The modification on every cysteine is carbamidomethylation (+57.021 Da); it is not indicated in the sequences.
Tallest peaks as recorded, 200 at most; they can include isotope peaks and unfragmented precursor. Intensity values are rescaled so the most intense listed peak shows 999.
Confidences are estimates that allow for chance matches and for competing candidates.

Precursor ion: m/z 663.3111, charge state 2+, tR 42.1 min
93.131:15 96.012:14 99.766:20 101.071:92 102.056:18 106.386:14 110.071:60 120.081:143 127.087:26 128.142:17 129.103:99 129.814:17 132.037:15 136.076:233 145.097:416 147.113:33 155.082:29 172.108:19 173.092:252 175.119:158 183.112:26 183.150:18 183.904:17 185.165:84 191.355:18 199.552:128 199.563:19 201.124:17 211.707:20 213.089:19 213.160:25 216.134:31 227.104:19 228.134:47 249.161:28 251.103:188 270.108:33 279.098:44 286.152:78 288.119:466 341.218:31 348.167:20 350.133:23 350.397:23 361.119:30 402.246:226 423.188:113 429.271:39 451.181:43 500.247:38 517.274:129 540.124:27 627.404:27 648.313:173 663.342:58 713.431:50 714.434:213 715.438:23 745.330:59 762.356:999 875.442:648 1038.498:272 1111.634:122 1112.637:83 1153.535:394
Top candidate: TADYINMDVQR (prob. 99%)
Modifications: none
Theoretical neutral mass: 1324.6082 Da
Precursor error: -0.4 ppm
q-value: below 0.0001
Neutral mass: 1324.608 Da
Peak identities:
- imm(Q), 101.071
- imm(Y), 136.076
- a2, 145.097
- b2-H2O, 155.082
- b2, 173.092
- y1, 175.119
- int. IN, 228.134
- int. DY-CO, 251.103
- b3-H2O, 270.108
- int. DY, 279.098
- y2-NH3, 286.152
- b3, 288.119
- int. ADY, 350.133
- int. NMD, 361.119
- y3, 402.246
- a4, 423.188
- b4, 451.181
- y4-NH3, 500.247
- y4, 517.274
- y5, 648.313
- y6-NH3, 745.330
- y6, 762.356
- y7, 875.442
- y8, 1038.498
- y9, 1153.535

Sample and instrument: Organism of origin: Schistosoma mansoni. Sample conditions: material: esophageal fragment; time: adult, 45 days after mouse infection. Protease for the digest: trypsin.